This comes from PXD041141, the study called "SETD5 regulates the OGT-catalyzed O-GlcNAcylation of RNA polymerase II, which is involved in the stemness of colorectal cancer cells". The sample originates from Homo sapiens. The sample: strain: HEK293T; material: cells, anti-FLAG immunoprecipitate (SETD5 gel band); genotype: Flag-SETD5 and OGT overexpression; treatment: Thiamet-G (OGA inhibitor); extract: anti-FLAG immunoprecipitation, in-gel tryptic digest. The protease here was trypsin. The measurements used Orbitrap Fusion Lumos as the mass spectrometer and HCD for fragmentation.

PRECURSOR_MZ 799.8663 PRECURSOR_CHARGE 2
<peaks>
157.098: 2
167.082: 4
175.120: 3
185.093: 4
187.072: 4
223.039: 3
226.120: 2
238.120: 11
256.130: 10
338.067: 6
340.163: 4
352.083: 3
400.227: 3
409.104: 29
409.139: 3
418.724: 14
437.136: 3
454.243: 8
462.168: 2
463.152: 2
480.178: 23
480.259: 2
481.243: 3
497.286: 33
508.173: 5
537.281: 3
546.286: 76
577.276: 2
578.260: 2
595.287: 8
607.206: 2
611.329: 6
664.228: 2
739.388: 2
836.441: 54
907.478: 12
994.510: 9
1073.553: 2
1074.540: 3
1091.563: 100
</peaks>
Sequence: AC[Trioxidation]EGVPSAPQNPPQR
Confidence: fairly confident
Other contenders: none
Precursor error: +1.6 ppm
Bond coverage: 11 of 14
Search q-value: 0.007
Source protein: Histone-lysine N-methyltransferase SETD5 (SETD5, Q9C0A6)
Species: Homo sapiens
Residues the ladder does not order: A1-C2, P12-Q14
Ions assigned: 1091.563 is y10, 546.286 is y10(2+), 836.441 is y7, 497.286 is y4, 409.104 is b4, 480.178 is a5, 418.724 is y7(2+), 907.478 is y8, 238.120 is int PSA-H2O, 256.130 is int PSA, 994.510 is y9, 454.243 is y8(2+), 595.287 is int PSAPQN, 611.329 is y5, 338.067 is int C[Trioxidation]EG, 508.173 is b5, 185.093 is int PS, 167.082 is int PS-H2O, 187.072 is int EG, 340.163 is int PQN, 223.039 is b2, 352.083 is b3, 1074.540 is y10-NH3, 437.136 is int C[Trioxidation]EGV, 175.120 is y1, 481.243 is int PSAPQ, 537.281 is y10-H2O(2+), 739.388 is y6, 480.259 is y4-NH3, 226.120 is int PQ, 157.098 is int GV, 1073.553 is y10-H2O